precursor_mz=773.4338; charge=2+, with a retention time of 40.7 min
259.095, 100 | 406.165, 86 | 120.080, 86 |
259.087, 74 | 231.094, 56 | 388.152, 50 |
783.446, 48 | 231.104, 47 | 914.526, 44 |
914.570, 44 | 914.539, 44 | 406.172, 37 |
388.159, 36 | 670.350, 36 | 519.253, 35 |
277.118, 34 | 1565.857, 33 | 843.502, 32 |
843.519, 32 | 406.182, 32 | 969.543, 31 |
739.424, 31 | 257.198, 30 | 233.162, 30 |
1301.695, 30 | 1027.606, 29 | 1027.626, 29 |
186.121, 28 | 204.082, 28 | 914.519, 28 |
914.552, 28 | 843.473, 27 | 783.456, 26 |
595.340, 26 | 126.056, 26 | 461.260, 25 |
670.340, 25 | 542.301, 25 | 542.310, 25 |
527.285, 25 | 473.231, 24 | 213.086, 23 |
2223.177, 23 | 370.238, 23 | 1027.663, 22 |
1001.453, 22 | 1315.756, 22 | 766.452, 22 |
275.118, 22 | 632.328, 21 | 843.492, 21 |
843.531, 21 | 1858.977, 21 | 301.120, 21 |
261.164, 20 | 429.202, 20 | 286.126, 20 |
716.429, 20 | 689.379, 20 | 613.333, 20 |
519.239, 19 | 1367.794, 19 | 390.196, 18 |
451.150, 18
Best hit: EEFLIAGKLQDGLL
Probability: 90%
Modifications: none
Calculated monoisotopic mass: 1544.8450 Da
Species: Homo sapiens
Neutral mass: 1544.853 Da
Identified fragments:
259.095,b2
406.165,b3
120.080,imm(F)
231.094,a2
388.152,b3-H2O
914.526,y9
1301.695,b12
1027.606,y10
527.285,y5-H2O
370.238,int KLQ
632.328,b5
843.492,y8
519.239,b4
390.196,int EFL

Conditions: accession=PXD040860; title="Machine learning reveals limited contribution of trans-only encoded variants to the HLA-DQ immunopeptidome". Species of origin: Homo sapiens. Sample details: run type: fraction series; strain: IHW09043; material: HLA-homozygous B lymphoblastoid cells; medium: RPMI with 15% fetal bovine serum and sodium pyruvate; extract: HLA-DQ-bound peptides (SPVL3 antibody affinity eluate); fraction: RP-HPLC fraction 25. The workflow contained no protease digestion step. Tandem mass spectra were obtained on TripleTOF 5600.